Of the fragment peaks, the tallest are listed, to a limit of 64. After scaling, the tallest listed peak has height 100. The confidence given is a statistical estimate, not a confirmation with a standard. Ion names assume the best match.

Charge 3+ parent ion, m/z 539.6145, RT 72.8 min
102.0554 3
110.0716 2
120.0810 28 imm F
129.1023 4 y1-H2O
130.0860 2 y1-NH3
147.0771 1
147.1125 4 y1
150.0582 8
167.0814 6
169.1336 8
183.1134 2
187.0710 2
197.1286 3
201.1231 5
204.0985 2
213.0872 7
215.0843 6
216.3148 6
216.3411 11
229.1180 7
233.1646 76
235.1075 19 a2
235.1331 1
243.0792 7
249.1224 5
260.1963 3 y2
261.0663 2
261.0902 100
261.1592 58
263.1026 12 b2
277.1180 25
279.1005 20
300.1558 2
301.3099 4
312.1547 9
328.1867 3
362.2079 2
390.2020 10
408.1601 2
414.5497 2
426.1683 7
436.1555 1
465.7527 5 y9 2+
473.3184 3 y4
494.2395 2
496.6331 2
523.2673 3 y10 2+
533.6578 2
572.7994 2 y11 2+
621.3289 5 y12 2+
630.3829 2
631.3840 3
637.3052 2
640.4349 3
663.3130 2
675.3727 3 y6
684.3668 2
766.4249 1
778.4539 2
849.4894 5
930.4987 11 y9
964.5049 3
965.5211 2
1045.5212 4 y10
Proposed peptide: DFLPVDPSASN(deam)GRIK (0.90)
PTMs: deamidation on N11
Precursor mass error: +0.7 ppm
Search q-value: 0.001
Source protein: Receptor-type tyrosine-protein phosphatase S (Ptprs, B0V2N1)
Species: Mus musculus
Neutral mass: 1615.822 Da
Residues the ladder does not order: D1-F2, P7-A9, S10-N11, G12-R13

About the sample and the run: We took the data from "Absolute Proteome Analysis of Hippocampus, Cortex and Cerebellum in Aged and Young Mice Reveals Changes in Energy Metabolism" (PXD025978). The biological source of the sample is Mus musculus. Conditions of this sample: strain: C57BL/10J; extract: SDS lysate, MED FASP LysC and trypsin digest. The proteins underwent trypsin digestion. Instrument: Q Exactive HF; fragmentation: HCD.